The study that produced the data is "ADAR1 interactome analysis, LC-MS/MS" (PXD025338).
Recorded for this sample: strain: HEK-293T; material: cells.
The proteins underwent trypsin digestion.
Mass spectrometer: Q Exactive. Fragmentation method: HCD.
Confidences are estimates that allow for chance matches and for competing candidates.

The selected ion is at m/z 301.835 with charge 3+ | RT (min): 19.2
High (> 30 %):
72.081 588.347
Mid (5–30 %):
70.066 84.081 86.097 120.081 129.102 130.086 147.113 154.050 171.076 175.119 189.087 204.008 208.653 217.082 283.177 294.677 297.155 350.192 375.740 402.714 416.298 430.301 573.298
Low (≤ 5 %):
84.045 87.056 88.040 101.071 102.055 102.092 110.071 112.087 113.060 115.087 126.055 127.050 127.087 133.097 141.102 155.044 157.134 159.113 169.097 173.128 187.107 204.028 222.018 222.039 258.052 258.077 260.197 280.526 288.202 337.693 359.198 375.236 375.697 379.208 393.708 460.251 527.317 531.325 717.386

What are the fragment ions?
147.11 y(1); 416.30 y(3); 208.65 y(3)++; 531.33 y(4); 588.35 y(5); 294.68 y(5)++; 717.39 y(6); 359.20 y(6)++; 402.71 y(7)++; 187.11 b(2); 129.10 y(1)-H2O; 130.09 y(1)-NH3; 350.19 y(6)-H2O++; 393.71 y(7)-H2O++; 169.10 b(2)-H2O; 159.11 a(2); 189.09 int SE-CO; 217.08 int SE; 72.08 immonium V; 84.05 immonium E-H2O; 84.08 immonium K-NH3; 86.10 immonium L/I; 88.04 immonium D; 102.06 immonium E; 112.09 immonium R-NH3

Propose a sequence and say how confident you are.
VSEGDLRK
Posterior probability: 99%

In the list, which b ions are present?
b2.

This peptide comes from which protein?
Replication factor C subunit 4 (RFC4, P35249), residues 233 to 240.

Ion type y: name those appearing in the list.
y1, y3, y4, y5, y6 and y7.